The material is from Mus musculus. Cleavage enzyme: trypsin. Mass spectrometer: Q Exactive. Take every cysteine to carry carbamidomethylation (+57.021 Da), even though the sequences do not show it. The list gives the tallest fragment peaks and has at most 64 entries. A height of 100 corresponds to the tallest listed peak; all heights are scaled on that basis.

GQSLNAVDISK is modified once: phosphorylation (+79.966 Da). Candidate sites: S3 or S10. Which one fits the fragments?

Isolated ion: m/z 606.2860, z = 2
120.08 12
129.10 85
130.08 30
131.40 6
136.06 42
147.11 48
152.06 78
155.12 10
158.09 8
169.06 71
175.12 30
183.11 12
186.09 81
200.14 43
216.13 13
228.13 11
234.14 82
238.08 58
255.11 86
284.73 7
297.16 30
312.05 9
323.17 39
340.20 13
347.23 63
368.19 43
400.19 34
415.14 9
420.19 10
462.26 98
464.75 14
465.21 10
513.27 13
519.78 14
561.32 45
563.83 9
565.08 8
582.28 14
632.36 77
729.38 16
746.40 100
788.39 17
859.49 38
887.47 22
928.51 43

GQS[+79.9663]LNAVDISK, with S3 as the site. The evidence from y2+ at 234.14, y4+ at 462.26 and y7+ at 746.40 fits S3 and not S10.

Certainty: 0.99
Peak identities: 147.11: y1+, 234.14: y2+, 347.23: y3+, 462.26: y4+, 561.32: y5+, 632.36: y6+, 746.40: y7+, 859.49: y8+, 186.09: b2+, 129.10: y1-H2O+, 130.08: y1-NH3+, 216.13: y2-H2O+, 729.38: y7-NH3+, 928.51: y9-H3PO4+, 464.75: y9-H3PO4++, 169.06: b2-NH3+, 255.11: b3-H3PO4+, 368.19: b4-H3PO4+, 158.09: a2+, 200.14: internal-LN-CO, 228.13: internal-LN